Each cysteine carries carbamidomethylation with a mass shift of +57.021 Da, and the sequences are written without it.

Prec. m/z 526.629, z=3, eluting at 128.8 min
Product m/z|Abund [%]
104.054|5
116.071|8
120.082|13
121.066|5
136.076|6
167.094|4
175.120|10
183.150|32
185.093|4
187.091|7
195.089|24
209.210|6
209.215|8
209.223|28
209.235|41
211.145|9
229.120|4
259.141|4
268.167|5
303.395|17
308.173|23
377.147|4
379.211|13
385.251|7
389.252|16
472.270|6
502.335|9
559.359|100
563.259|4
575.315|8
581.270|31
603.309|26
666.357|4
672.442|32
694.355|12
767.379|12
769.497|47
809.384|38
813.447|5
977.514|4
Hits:
- GHLASDLDPLGILTR (99%)
Formula: C69H116N20O22 | Matched intensity: 67% | Protein: 2-oxoglutarate dehydrogenase, mitochondrial (Ogdh1, Q8IQQ0) | Position in protein: 141-155 | Order not shown by the fragments: G1-H2, S5-D6, L13-T14
Fragment ions:
167.09	a2
175.12	y1
183.15	internal PL-CO
195.09	b2
211.15	internal PL
229.12	internal DL
259.14	y2-NH3
268.17	internal PLG
308.17	b3
379.21	b4
385.25	y7²⁺
389.25	y3
502.34	y4
559.36	y5
563.26	b6-H2O
581.27	b6
666.36	a7
672.44	y6
694.36	b7
769.50	y7
809.38	b8

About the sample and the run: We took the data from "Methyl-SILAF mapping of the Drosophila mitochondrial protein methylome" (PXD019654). The origin of the sample is Drosophila melanogaster. Proteins were subjected to digestion with trypsin. Precursors were fragmented using HCD.